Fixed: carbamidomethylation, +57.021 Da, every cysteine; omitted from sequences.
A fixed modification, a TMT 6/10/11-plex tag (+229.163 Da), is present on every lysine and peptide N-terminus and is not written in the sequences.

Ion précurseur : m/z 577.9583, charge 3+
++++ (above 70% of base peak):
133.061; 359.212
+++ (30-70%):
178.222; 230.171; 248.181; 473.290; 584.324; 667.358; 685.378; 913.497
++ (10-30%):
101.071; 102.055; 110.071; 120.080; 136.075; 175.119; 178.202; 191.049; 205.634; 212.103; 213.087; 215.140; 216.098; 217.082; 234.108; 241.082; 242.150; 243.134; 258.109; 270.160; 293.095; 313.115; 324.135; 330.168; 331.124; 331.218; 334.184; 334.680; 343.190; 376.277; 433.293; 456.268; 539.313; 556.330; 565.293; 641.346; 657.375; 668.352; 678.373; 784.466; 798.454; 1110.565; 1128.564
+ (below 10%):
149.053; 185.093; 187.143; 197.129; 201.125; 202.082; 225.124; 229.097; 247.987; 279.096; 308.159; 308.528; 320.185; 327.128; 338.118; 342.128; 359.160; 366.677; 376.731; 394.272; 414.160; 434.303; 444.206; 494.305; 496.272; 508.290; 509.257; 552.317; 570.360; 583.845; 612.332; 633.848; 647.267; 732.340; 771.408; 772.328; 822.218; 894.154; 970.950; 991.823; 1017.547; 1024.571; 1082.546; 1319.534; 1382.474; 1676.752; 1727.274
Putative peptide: EPQTLDSQIQETN
P(correct): 99%
Mods: only the fixed ones
Formula: C69[13C]4H119N18[15N]O29
Monoisotopic mass: 1730.8526 Da
Error: +0.3 ppm
Share of listed intensity explained: 43%
Bonds covered: 10 of 12
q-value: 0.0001
Stretches of unproven order: I9-E11
Assigned peaks:
101.07 Imm-Q
102.06 Imm-E
133.06 y1
216.10 y2-H2O
217.08 y2-NH3
230.17 whole tag
234.11 y2
313.12 internal-DSQ-H2O
330.17 internal-TLD
331.12 internal-DSQ
331.22 a1
359.21 b1
444.21 internal-LDSQ
456.27 b2
556.33 a3
584.32 b3
657.38 a4
667.36 b4-H2O
668.35 b4-NH3
685.38 b4
732.34 y6
798.45 b5
913.50 b6
1110.57 b8-H2O
1128.56 b8

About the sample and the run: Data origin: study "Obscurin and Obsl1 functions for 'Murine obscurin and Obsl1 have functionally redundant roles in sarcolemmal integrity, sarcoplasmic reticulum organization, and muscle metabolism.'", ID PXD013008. The sample material stems from Mus musculus. Conditions of this sample: run type: fraction series; material: tibialis anterior muscle. For digestion, trypsin was used. Setup: LTQ Orbitrap Elite, HCD.